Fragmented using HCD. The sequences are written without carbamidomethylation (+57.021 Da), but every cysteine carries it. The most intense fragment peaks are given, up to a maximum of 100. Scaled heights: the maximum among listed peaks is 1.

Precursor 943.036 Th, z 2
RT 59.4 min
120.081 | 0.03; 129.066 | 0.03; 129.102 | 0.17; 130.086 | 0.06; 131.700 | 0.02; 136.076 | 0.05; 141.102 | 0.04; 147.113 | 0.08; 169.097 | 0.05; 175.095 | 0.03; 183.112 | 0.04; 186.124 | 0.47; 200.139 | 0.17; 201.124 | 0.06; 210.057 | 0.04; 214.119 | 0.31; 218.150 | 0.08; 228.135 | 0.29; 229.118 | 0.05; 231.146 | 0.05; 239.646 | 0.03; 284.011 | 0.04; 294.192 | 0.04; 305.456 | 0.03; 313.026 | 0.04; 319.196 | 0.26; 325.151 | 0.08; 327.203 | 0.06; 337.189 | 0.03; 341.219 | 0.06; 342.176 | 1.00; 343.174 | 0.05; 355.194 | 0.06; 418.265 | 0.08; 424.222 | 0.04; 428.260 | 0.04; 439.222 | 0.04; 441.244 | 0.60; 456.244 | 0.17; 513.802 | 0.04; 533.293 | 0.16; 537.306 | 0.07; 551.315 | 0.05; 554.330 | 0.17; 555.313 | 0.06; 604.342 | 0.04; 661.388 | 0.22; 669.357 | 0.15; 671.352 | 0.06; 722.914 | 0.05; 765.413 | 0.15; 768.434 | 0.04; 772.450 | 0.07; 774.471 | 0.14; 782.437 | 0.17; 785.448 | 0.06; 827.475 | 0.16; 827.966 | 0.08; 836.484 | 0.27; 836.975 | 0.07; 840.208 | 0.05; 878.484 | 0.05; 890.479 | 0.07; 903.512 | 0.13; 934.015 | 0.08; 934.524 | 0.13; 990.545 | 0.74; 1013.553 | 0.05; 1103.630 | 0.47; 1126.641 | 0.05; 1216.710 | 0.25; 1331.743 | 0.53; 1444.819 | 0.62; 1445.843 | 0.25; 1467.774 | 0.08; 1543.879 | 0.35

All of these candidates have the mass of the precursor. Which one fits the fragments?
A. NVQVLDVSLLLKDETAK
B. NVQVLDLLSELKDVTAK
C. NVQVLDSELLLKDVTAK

B, which is NVQVLDLLSELKDVTAK. Count the b and y ions that match: 16 for A, 23 for B and 19 for C.

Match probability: 0.99
Peak assignments: 342.176 is b3, 990.545 is y9, 1444.819 is y13, 441.244 is b4, 1331.743 is y12, 186.124 is a2, 1103.630 is y10, 1543.879 is y14, 214.119 is b2, 228.135 is int VQ, 836.484 is y15^2, 319.196 is y3, 1216.710 is y11, 661.388 is y6, 782.437 is b7, 554.330 is b5, 200.139 is y2-H2O, 456.244 is int QVLD, 129.102 is y1-H2O, 533.293 is y5, 827.475 is y15-H2O^2, 765.413 is b7-NH3, 669.357 is b6, 774.471 is y7, 934.524 is precursor-NH3^2, 903.512 is y8, 218.150 is y2, 147.113 is y1, 418.265 is y4, 325.151 is b3-NH3, 827.966 is y15-NH3^2, 772.450 is y14^2, 537.306 is b5-NH3, 341.219 is int QVL, 327.203 is int VQV, 201.124 is y2-NH3, 130.086 is y1-NH3, 229.118 is int LD, 722.914 is y13^2, 424.222 is b4-NH3